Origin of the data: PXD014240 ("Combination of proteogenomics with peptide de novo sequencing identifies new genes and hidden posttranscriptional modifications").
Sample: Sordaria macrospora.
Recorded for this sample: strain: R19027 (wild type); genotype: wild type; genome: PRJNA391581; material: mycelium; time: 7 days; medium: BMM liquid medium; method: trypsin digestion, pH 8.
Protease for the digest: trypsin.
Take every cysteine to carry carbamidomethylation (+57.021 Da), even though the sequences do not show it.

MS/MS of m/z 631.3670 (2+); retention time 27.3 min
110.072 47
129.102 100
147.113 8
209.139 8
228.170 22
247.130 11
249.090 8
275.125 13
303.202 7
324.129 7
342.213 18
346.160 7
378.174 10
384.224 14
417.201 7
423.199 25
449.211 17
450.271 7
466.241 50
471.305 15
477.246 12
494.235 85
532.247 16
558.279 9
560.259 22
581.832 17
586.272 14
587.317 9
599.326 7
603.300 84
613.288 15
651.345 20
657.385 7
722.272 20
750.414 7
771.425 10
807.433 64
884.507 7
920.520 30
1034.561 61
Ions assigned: y1-18 (129.102), y1 (147.113), b2 (228.170), y3 (303.202), b3 (342.213), int. NIGV (384.224), y4 (450.271), y11^2 (581.832), y6 (651.345), y7 (750.414), y8 (807.433), y9 (920.520), y10 (1034.561)
Sequence: VKNIGVSNFGVK
Estimated confidence: 0.99
Modified residues: none
Calculated monoisotopic mass: 1260.7190 Da
Intensity explained: 41%
Bonds covered: 9 of 11
Organism: Sordaria macrospora
Neutral mass: 1260.719 Da
Order not shown by the fragments: S7-N8, G10-V11